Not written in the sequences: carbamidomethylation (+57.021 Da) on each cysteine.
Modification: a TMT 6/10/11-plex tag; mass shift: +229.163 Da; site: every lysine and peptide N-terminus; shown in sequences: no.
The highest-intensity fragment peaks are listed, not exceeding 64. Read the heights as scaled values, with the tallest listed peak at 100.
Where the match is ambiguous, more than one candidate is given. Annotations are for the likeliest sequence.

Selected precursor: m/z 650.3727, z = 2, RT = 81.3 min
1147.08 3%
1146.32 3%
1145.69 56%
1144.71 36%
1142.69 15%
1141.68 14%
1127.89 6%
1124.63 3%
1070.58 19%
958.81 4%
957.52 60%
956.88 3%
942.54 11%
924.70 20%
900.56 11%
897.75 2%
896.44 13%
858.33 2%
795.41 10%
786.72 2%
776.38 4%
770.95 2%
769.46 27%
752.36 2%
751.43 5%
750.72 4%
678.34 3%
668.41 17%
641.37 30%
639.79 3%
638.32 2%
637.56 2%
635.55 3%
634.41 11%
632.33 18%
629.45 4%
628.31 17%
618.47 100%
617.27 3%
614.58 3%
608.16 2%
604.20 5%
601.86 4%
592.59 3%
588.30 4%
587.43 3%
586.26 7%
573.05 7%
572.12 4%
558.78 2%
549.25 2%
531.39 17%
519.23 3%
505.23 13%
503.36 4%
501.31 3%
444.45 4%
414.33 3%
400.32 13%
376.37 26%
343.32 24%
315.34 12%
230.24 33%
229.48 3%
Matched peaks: y1 (376.37); y2 (505.23); y3 (668.41); y4 (769.46); y5 (900.56); y6 (957.52); b1 (343.32); b2 (400.32); b3 (531.39); b4 (632.33); b5 (795.41); y4-H2O (751.43); a1 (315.34); a3 (503.36); precursor-H2O++ (641.37)
Interpretation: IGMTYEK, 99%
Modified residues: only the fixed ones | Elemental formula: C53[13C]8H100N10[15N]2O16S | Calculated mass: 1298.7310 Da | Mass error: -0.1 ppm | Explained intensity: 38% | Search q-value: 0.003 | Taxon: Paratrimastix pyriformis | Specificity: one end was not made by the enzyme | Residues the ladder does not order: none

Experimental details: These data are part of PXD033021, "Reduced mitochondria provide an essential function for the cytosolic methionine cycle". The sample was taken from Paratrimastix pyriformis. Sample details: material: cells; tmt channels: differential centrifugation subcellular fractions (LOPIT). Peptides were produced with trypsin as the protease. Instrument: Orbitrap Fusion (fragmentation by CID). Low-resolution MS/MS; allow 0.5 m/z on fragment masses.